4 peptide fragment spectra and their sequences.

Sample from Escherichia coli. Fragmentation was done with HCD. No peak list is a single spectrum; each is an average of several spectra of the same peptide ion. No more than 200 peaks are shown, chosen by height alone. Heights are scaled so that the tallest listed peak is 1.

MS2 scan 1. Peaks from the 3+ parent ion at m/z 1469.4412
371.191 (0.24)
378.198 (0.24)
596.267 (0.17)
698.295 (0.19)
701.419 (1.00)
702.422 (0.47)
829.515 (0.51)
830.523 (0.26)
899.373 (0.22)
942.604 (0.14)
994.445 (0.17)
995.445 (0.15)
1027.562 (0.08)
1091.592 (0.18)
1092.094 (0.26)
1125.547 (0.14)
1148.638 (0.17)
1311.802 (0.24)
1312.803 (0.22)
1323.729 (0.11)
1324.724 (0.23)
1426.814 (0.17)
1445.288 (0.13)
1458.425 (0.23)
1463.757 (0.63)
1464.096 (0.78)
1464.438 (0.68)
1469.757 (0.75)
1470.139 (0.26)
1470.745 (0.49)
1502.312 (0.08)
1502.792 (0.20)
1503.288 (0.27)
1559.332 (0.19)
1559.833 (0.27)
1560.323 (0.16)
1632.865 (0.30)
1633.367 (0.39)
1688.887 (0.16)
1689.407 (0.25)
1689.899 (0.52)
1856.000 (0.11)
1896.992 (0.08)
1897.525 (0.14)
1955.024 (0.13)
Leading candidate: QLEQDTN(+0.98)SILFIDEIHTIIGAGAASGGQVDAANLIKPLLSSGK, probability 0.85
PTMs: deamidation on N7 | Protein: ATP-dependent Clp protease ATP-binding subunit ClpA (clpA, P0ABH9) | Residues: 273-315
Explained peaks: 371.191 is b(3); 378.198 is y(4); 596.267 is b(5)-H2O; 698.295 is b(6)-NH3; 701.419 is y(7); 702.422 is y(7) 13C; 829.515 is y(8); 830.523 is y(8) 13C; 899.373 is b(8)-H2O; 942.604 is y(9); 1027.562 is y(22)^2; 1091.592 is y(24)^2; 1092.094 is y(24)^2 13C; 1125.547 is b(10)-H2O; 1311.802 is y(13); 1312.803 is y(13) 13C; 1323.729 is y(28)^2; 1426.814 is y(14); 1463.757 is p-NH3^3; 1464.096 is p-NH3^3 13C; 1464.438 is p-NH3^3 13C2; 1502.312 is y(31)^2; 1502.792 is y(31)^2 13C; 1503.288 is y(31)^2 13C2; 1688.887 is y(34)^2; 1689.407 is y(34)^2 13C; 1689.899 is y(34)^2 13C2; 1896.992 is y(38)^2; 1897.525 is y(38)^2 13C

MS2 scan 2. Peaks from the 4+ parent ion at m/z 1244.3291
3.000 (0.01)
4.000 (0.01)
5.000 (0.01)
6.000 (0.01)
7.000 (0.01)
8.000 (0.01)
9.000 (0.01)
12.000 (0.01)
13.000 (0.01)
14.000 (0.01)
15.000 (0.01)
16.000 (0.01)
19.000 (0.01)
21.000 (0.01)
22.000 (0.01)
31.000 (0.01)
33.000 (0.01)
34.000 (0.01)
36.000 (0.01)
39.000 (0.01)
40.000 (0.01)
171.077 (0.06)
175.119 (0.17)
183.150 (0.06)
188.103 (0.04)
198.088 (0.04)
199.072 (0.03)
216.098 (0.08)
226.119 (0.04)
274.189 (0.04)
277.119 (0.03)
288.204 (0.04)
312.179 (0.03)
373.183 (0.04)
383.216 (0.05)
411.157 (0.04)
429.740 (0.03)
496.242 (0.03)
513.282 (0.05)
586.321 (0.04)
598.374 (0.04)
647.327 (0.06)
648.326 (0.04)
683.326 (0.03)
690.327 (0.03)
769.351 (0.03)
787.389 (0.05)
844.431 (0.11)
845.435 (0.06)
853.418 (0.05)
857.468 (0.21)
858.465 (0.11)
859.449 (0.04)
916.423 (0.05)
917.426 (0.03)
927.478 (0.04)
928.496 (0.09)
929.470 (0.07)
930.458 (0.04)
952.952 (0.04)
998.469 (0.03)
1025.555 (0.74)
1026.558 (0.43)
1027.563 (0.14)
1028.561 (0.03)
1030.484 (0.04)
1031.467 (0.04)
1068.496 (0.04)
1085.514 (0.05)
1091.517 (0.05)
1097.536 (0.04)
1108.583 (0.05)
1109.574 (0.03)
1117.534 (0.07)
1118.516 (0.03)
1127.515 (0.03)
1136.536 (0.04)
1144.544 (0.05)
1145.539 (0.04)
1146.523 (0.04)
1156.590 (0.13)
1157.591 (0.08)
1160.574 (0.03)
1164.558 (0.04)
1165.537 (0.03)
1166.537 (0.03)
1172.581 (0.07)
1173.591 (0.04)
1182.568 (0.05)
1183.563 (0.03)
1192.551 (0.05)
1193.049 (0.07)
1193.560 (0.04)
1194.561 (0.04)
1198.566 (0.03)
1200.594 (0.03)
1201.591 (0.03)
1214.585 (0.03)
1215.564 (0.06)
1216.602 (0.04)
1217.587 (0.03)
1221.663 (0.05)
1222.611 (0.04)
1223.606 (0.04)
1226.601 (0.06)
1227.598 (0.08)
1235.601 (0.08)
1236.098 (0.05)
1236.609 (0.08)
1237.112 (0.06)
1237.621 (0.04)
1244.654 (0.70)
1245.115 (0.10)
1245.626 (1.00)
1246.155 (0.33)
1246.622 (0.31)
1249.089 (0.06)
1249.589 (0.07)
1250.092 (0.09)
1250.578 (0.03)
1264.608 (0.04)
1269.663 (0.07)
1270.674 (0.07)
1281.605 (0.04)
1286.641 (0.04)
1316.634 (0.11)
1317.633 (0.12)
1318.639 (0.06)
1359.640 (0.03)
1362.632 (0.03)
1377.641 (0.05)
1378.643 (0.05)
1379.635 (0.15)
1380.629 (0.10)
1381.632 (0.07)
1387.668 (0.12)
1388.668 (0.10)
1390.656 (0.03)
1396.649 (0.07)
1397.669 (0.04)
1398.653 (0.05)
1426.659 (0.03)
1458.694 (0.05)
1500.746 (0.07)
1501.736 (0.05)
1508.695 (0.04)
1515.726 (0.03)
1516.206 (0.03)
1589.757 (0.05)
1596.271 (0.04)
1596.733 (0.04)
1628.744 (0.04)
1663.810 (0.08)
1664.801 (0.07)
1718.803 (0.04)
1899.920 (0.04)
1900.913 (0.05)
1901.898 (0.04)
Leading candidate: Q(-17.03)SPDINQGVDRADPLEQGAGDQGLM(+15.99)FGYATNETDVLM(+15.99)PAPITYAHR, probability 0.90
PTMs: cyclisation to pyroglutamate on Q1, oxidation on M25 and oxidation on M37 | Protein: S-adenosylmethionine synthase (metK, P0A817) | Residues: 99-144
Explained peaks: 171.077 is a(2); 175.119 is y(1); 199.072 is b(2); 312.179 is y(2); 383.216 is y(3); 411.157 is b(4); 513.282 is y(9)^2; 647.327 is y(5); 648.326 is y(5) 13C; 690.327 is b(13)^2; 857.468 is y(7); 858.465 is y(7) 13C; 928.496 is y(8); 1025.555 is y(9); 1026.558 is y(9) 13C; 1027.563 is y(9) 13C2; 1028.561 is y(9) 13C3; 1108.583 is y(10)-CH4SO; 1109.574 is y(10)-CH4SO 13C; 1118.516 is y(20)^2; 1166.537 is b(23)^2; 1172.581 is y(10); 1173.591 is y(10) 13C; 1214.585 is b(24)-NH3^2; 1221.663 is y(11)-CH4SO; 1236.609 is a(12); 1237.621 is a(12) 13C; 1264.608 is b(12); 1362.632 is b(13)-NH3; 1379.635 is b(13); 1380.629 is b(13) 13C; 1381.632 is b(13) 13C2; 1398.653 is b(27)^2; 1458.694 is b(14)-H2O; 1500.746 is y(27)^2; 1515.726 is b(29)^2; 1516.206 is b(29)^2 13C; 1589.757 is b(15); 1628.744 is y(30)^2; 1718.803 is b(16)

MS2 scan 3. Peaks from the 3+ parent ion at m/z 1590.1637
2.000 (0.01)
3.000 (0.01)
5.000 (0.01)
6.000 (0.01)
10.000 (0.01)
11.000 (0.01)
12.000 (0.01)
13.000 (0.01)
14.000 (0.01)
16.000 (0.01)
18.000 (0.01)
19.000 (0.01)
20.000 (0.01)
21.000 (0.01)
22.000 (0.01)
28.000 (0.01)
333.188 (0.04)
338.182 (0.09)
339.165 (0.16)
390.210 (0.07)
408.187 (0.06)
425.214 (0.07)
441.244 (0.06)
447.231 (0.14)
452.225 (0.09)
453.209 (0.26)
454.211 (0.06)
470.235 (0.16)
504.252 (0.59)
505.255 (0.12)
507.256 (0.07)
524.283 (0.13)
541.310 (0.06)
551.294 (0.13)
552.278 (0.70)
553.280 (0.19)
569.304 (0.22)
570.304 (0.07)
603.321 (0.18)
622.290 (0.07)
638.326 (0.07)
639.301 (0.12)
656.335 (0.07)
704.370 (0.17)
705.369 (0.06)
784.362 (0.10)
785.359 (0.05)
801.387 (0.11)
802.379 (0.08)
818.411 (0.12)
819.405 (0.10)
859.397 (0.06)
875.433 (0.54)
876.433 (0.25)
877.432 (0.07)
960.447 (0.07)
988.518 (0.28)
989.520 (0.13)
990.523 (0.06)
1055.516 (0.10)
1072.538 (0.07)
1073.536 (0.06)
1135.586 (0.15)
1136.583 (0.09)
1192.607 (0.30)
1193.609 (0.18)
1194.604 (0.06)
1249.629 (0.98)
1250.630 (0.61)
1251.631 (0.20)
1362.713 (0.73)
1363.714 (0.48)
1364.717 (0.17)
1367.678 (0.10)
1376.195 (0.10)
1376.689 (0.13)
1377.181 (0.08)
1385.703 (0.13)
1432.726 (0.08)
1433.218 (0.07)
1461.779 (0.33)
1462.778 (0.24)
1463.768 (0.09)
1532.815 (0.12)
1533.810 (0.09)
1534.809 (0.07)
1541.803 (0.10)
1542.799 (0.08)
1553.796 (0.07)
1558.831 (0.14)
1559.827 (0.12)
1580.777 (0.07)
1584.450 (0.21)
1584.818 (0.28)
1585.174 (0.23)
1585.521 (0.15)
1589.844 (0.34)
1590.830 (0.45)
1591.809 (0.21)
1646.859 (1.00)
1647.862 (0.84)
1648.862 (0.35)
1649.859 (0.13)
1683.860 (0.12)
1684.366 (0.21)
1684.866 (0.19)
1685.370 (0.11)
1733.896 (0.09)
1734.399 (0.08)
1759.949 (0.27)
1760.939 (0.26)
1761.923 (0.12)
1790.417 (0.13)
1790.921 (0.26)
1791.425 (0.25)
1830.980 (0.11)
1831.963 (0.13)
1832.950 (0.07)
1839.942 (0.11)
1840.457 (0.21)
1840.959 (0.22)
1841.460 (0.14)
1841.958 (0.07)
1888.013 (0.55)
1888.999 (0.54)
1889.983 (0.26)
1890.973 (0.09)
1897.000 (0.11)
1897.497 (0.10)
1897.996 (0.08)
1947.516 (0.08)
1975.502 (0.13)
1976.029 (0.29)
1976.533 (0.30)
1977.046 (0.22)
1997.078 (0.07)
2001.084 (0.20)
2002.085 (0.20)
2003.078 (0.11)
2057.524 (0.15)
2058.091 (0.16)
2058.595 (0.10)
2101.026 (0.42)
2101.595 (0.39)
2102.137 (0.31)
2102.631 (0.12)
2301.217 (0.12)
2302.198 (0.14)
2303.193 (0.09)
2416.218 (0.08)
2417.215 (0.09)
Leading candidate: QVQNVSYGTIVNVRPVQIQGGDDSNVIGAIGGAVLGGFLGNTVGGGTGR, probability 0.99
PTMs: none | Protein: Outer membrane lipoprotein SlyB (slyB, P0A905) | Residues: 36-84
Explained peaks: 333.188 is y(3); 338.182 is b(3)-H2O; 339.165 is b(3)-NH3; 390.210 is y(4); 441.244 is int(VQNV); 447.231 is y(5); 452.225 is b(4)-H2O; 453.209 is b(4)-NH3; 454.211 is b(4)-NH3 13C; 470.235 is b(4); 504.252 is y(6); 505.255 is y(6) 13C; 541.310 is a(5); 551.294 is b(5)-H2O; 552.278 is b(5)-NH3; 553.280 is b(5)-NH3 13C; 569.304 is b(5); 570.304 is b(5) 13C; 603.321 is y(7); 638.326 is b(6)-H2O; 656.335 is b(6); 704.370 is y(8); 705.369 is y(8) 13C; 801.387 is b(7)-H2O; 802.379 is b(7)-NH3; 818.411 is y(9); 819.405 is b(7); 859.397 is b(8)-NH3; 875.433 is y(10); 876.433 is y(10) 13C; 877.432 is y(10) 13C2; 960.447 is b(9)-NH3; 988.518 is y(11); 989.520 is y(11) 13C; 990.523 is y(11) 13C2; 1072.538 is b(10)-H2O; 1073.536 is b(10)-H2O 13C; 1135.586 is y(12); 1136.583 is y(12) 13C; 1192.607 is y(13); 1193.609 is y(13) 13C; 1194.604 is y(13) 13C2; 1249.629 is y(14); 1250.630 is y(14) 13C; 1251.631 is y(14) 13C2; 1362.713 is y(15); 1363.714 is y(15) 13C; 1364.717 is y(15) 13C2; 1376.195 is b(26)-NH3^2; 1376.689 is b(26)-NH3^2 13C; 1377.181 is b(26)-NH3^2 13C2; 1385.703 is b(13)-NH3; 1432.726 is b(27)-NH3^2; 1433.218 is b(27)-NH3^2 13C; 1461.779 is y(16); 1462.778 is y(16) 13C; 1463.768 is y(16) 13C2; 1532.815 is y(17); 1533.810 is y(17) 13C; 1534.809 is y(17) 13C2; 1541.803 is b(14)-NH3; 1542.799 is b(14)-NH3 13C; 1558.831 is b(14); 1559.827 is b(14) 13C; 1646.859 is y(19); 1647.862 is y(19) 13C; 1648.862 is y(19) 13C2; 1649.859 is y(19) 13C3; 1759.949 is y(20); 1760.939 is y(20) 13C; 1761.923 is y(20) 13C2; 1830.980 is y(21); 1831.963 is y(21) 13C; 1832.950 is y(21) 13C2; 1888.013 is y(22); 1888.999 is y(22) 13C; 1889.983 is y(22) 13C2; 1890.973 is y(22) 13C3; 1947.516 is b(39)^2; 1976.029 is b(40)^2; 1976.533 is b(40)^2 13C; 1977.046 is b(40)^2 13C2; 2001.084 is y(23); 2002.085 is y(23) 13C; 2003.078 is y(23) 13C2; 2301.217 is y(26); 2302.198 is y(26) 13C; 2303.193 is y(26) 13C2

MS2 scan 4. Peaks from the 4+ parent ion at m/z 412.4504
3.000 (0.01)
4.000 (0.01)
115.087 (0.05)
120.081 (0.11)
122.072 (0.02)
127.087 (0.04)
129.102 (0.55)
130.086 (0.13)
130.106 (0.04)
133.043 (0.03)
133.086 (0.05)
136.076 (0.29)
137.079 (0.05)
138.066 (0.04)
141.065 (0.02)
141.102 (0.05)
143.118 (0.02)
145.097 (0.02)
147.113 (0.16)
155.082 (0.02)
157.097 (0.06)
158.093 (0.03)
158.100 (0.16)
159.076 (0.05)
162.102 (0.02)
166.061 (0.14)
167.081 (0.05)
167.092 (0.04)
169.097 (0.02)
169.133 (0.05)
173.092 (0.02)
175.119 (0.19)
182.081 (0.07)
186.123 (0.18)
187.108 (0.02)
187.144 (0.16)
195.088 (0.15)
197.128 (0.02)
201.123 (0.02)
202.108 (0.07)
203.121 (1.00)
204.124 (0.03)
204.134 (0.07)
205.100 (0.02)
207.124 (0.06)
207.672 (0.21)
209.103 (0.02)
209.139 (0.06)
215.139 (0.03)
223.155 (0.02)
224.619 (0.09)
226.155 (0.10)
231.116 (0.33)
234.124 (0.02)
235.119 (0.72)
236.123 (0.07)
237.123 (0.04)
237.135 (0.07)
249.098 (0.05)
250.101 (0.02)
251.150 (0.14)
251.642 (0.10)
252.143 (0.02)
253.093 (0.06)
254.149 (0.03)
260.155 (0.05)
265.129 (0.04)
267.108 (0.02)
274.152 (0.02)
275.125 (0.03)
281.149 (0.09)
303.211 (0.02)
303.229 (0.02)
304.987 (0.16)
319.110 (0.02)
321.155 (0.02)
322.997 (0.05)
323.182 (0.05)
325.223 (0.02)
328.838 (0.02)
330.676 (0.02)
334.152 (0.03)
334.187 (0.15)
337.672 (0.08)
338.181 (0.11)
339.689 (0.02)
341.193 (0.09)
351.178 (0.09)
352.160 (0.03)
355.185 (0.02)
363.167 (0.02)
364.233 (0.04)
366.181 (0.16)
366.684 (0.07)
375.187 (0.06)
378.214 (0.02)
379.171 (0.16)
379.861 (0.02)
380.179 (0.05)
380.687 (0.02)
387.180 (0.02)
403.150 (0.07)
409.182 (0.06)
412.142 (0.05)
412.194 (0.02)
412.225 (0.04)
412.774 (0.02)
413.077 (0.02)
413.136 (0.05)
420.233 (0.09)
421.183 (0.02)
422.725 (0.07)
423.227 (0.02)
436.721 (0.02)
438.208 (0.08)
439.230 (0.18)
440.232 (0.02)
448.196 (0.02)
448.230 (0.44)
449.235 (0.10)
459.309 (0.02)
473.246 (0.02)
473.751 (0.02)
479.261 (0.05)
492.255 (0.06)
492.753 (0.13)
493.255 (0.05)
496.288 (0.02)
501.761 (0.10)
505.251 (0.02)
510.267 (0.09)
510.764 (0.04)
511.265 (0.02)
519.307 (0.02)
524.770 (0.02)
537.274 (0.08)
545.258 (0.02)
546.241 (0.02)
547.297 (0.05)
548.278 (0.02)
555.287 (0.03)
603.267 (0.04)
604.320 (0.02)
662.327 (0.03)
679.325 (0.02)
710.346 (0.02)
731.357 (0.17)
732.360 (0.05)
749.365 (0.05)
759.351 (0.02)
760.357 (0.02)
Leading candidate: PHVNVGTIGHVDH(+79.97)GK, probability 0.99
PTMs: phosphorylation on H13
Explained peaks: 129.102 is y(1)-H2O; 130.086 is y(1)-NH3; 130.106 is y(1)-H2O 13C; 147.113 is y(1); 186.123 is y(2)-H2O; 187.108 is y(2)-NH3; 204.134 is y(2); 207.124 is a(2); 224.619 is b(4)^2; 235.119 is b(2); 236.123 is b(2) 13C; 274.152 is b(5)^2; 334.187 is b(3); 338.181 is b(10)^3; 351.178 is int(HVN); 352.160 is int(HVD); 403.150 is y(3)-H2O; 409.182 is int(GHVD); 420.233 is a(4); 448.230 is b(4); 449.235 is b(4) 13C; 519.307 is a(5); 547.297 is b(5); 604.320 is b(6)